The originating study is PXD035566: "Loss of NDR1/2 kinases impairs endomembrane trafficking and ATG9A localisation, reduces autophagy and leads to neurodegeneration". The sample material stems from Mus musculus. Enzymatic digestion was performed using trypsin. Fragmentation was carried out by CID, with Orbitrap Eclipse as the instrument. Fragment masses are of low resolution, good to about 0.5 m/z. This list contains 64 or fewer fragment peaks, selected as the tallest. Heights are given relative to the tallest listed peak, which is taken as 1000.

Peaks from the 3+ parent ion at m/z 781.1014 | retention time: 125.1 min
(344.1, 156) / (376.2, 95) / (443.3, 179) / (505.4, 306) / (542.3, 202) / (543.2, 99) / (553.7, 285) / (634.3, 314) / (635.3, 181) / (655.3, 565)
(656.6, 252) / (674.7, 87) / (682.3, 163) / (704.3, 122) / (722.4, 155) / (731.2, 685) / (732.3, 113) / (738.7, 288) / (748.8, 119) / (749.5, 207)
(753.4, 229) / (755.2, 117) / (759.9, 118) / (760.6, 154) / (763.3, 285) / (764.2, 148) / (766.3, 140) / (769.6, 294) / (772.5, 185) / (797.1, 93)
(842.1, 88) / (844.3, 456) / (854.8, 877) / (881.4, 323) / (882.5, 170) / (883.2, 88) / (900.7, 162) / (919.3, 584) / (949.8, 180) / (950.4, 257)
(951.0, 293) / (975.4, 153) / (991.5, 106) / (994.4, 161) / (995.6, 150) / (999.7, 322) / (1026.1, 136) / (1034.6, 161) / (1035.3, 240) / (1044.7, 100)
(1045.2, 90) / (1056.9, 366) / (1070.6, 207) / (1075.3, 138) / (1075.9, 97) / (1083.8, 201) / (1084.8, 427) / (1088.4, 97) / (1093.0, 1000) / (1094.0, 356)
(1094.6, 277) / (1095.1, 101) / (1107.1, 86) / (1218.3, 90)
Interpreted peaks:
m/z 505.4: y5
m/z 634.3: y6 +E
m/z 749.5: y7 +D
m/z 553.7: y10++ +LSR
m/z 731.2: y13++ +LIE
m/z 844.3: y15++ +PE
m/z 900.7: y16++ +L
m/z 950.4: y17++ +V
m/z 999.7: y18++ +V
m/z 443.3: b2 +[TMT6plex]-NV
m/z 542.3: b3 +V
m/z 655.3: b4 +L
m/z 881.4: b6 +PE
m/z 797.1: b12++
m/z 854.8: b13++ +D
m/z 919.3: b14++ +E
m/z 1034.6: b17++ +SGS
m/z 1075.3: b18-H2O++
m/z 344.1: b1 or y3-NH3
m/z 882.5: b6 13C
Putative peptide: [TMT6plex]-NVVLPELIELSRDESGSVR, 99%
Mass error: -1.2 ppm
Intensity explained: 43%
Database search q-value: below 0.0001
From protein: Serine/threonine-protein phosphatase 4 regulatory subunit 4 (Ppp4r4, Q8C0Y0)
Organism: Mus musculus
Observed mass: 2340.282 Da